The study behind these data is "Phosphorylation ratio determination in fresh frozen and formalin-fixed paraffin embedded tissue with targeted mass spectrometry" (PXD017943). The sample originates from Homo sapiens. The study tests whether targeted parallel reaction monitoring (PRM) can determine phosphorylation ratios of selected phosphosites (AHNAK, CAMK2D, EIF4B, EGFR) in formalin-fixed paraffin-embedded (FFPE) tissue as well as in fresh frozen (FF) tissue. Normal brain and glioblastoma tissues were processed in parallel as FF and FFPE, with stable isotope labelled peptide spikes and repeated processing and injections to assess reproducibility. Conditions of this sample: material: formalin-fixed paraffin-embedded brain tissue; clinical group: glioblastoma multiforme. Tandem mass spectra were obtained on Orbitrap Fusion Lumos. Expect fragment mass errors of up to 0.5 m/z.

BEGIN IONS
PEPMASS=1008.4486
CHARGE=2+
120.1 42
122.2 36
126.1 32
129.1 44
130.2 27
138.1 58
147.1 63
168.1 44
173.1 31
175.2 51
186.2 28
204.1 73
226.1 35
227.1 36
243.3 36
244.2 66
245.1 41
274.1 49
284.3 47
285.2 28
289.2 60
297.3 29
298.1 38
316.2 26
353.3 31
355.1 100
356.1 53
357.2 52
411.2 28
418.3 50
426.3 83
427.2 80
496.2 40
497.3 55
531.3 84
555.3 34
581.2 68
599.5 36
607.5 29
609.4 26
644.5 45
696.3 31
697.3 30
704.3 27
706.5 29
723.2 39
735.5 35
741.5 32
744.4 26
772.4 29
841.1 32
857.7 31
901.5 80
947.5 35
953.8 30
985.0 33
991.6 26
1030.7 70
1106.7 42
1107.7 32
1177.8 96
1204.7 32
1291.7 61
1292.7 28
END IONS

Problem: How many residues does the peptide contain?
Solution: Residue count: 17.

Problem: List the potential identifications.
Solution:
1. EADES(ph)LNFEEQILEAAK (0.98)

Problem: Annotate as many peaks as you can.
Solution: y_1 147.1 | y_3 289.2 | y_4 418.3 | y_5 531.3 | y_6 644.5 | y_7 772.4 | y_8 901.5 | y_9 1030.7 | y_10 1177.8 | y_11 1291.7 | b_3 316.2 | a_2 173.1 | imm(F) 120.1 | y_11 iso1 1292.7